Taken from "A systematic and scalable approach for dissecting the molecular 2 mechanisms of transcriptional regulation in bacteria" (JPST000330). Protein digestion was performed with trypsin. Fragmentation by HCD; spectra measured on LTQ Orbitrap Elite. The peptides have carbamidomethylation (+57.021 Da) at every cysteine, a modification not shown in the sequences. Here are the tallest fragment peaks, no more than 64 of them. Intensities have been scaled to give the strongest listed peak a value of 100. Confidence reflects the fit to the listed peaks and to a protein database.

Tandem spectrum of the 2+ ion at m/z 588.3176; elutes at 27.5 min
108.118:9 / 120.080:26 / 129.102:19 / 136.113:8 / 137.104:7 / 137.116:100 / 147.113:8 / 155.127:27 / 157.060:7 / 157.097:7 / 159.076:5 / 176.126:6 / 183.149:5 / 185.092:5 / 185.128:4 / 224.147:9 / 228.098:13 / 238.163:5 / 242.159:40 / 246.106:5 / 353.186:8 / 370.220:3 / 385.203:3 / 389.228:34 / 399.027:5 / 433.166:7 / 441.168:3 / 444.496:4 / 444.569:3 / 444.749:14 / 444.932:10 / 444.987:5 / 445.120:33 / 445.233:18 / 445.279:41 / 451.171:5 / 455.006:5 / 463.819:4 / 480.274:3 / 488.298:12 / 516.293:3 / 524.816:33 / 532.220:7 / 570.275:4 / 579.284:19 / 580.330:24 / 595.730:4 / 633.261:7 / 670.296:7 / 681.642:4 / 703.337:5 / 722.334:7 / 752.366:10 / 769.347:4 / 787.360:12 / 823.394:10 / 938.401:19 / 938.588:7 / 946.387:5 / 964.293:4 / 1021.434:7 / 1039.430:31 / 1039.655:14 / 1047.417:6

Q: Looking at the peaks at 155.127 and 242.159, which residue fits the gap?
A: Peak-to-peak difference 87.032; matches serine (S), residue mass 87.032.

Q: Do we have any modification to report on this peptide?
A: Yes, a heavy SILAC label on K1 and a heavy SILAC label on K10.

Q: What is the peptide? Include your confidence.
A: K[Label:13C(6)15N(2)]TDAYTVFSK[Label:13C(6)15N(2)] [high, 99%]

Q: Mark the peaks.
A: y1 +K[Label:13C(6)15N(2)] = 155.127 | y2 +S = 242.159 | y3 +F = 389.228 | y4 +V = 488.298 | b2 +K[Label:13C(6)15N(2)]T = 238.163 | b3 +D = 353.186 | y1-18 = 137.116 | y2-18 = 224.147 | b5-17 = 570.275 | b7-18^2 = 385.203 | Imm-F = 120.080

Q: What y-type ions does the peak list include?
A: y1, y2, y3 and y4.

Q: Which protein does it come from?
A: Toxin YhaV (yhaV, P64595), residues 123 to 132.

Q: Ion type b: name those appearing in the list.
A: b2 and b3.